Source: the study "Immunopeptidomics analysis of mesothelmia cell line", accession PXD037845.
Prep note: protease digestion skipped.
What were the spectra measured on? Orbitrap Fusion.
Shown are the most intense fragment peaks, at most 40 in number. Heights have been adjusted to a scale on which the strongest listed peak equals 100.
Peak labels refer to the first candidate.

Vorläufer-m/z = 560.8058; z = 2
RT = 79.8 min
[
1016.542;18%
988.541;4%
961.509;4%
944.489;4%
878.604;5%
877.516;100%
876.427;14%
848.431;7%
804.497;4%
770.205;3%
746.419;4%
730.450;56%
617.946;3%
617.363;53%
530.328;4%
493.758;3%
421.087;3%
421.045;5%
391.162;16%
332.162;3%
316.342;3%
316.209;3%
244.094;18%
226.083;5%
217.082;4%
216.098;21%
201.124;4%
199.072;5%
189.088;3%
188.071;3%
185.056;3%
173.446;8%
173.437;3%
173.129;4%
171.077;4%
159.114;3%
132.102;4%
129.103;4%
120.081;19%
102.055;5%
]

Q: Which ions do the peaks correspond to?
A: y1 = 132.102, y4 = 530.328, y5 = 617.363, y6 = 730.450, y7 = 877.516, b2 = 244.094, b3 = 391.162, b7 = 876.427, y8-18 = 988.541, b2-18 = 226.083, a2 = 216.098, a7 = 848.431, LS-28 internal = 173.129, LS internal = 201.124, Imm-E = 102.055, Imm-F = 120.081

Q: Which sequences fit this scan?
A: NEFLSRELI, 99%

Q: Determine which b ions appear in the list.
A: b2, b3 and b7.